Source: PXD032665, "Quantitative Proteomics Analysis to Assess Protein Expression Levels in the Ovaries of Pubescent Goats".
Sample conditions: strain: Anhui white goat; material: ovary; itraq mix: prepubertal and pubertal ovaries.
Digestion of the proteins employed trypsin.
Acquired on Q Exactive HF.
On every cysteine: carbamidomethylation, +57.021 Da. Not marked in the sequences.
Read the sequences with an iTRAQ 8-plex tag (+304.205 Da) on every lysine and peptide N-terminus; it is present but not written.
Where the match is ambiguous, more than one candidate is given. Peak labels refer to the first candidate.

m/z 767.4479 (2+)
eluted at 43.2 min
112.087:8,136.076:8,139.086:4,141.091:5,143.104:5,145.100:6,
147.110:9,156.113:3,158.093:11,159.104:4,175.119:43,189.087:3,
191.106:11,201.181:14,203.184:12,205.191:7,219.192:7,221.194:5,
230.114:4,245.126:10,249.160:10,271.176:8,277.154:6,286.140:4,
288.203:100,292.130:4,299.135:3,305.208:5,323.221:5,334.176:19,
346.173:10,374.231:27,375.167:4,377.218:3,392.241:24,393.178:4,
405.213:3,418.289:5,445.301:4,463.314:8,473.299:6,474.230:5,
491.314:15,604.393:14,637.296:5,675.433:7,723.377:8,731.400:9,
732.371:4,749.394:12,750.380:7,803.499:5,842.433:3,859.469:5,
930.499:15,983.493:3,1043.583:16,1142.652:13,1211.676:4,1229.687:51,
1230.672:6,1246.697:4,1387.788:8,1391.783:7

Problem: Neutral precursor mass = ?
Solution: The expression (m/z − 1.00728) × 2 evaluates to 1532.881 Da.

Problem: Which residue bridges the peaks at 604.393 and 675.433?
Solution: Peak-to-peak difference 71.040; matches alanine (A), residue mass 71.037.

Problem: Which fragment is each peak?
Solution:
- y1 +R, 175.119
- y2 +L, 288.203
- y7, 731.400
- y8 +Q, 859.469
- y9 +A, 930.499
- y10 +L, 1043.583
- y11 +V, 1142.652
- b1 +S, 392.241
- b2 +V, 491.314
- b3 +L, 604.393
- b4 +A, 675.433
- b5 +Q, 803.499
- b10, 1246.697
- y1-NH3, 158.093
- y2-NH3, 271.176
- y8-NH3, 842.433
- b2-H2O, 473.299
- a2, 463.314
- internal LGD, 286.140
- imm(R-NH3), 112.087

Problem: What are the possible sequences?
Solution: SVLAQGTLGDLR [99%]